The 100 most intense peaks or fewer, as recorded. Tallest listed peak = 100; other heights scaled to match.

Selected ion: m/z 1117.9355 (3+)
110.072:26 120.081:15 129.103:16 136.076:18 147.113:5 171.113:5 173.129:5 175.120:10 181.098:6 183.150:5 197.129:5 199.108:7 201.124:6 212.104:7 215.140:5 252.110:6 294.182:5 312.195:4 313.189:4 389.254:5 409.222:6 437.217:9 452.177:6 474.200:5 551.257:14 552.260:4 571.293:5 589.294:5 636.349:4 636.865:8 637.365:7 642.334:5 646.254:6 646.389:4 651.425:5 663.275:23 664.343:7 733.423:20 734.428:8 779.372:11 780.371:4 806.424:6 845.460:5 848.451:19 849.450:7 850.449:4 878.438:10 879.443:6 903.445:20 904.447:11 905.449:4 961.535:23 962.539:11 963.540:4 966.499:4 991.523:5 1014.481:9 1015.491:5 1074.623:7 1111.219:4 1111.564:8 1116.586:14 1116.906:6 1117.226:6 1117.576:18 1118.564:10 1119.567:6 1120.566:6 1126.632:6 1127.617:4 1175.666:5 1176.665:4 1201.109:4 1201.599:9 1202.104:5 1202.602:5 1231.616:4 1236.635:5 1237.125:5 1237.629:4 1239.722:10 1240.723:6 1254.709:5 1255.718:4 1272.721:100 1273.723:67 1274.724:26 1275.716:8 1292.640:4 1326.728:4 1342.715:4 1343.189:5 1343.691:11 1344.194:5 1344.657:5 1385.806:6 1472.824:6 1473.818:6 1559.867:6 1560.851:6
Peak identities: {"136.076": "Y immonium", "171.113": "internal VA", "173.129": "a2", "175.120": "y1", "181.098": "internal PT-H2O", "197.129": "internal TI-H2O", "199.108": "internal PT", "201.124": "b2", "215.140": "internal TI", "294.182": "internal LPT-H2O", "312.195": "internal LPT", "389.254": "y3", "571.293": "b6-H2O", "636.865": "y12^2+", "637.365": "y12^2+ iso1", "642.334": "b7-H2O", "646.389": "y6", "733.423": "y7", "734.428": "y7 iso1", "806.424": "b17-H2O^2+", "845.460": "b9", "848.451": "y8", "849.450": "y8 iso1", "850.449": "y8 iso2", "961.535": "y9", "962.539": "y9 iso1", "963.540": "y9 iso2", "1074.623": "y10", "1126.632": "b12", "1175.666": "y11", "1176.665": "y11 iso1", "1239.722": "b13", "1240.723": "b13 iso1", "1254.709": "y12-H2O", "1255.718": "y12-H2O iso1", "1272.721": "y12", "1273.723": "y12 iso1", "1274.724": "y12 iso2", "1275.716": "y12 iso3", "1385.806": "y13", "1472.824": "y14", "1473.818": "y14 iso1", "1559.867": "y15"}
Proposed peptide: LSGMTVAGKPLAISSSEYSSLPTIIDSGTVITR - 90%
Chemical formula: C146H247N37O50S | Explained intensity: 53% | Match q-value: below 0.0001

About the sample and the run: The protease used was trypsin. The experiment used HCD for fragmentation.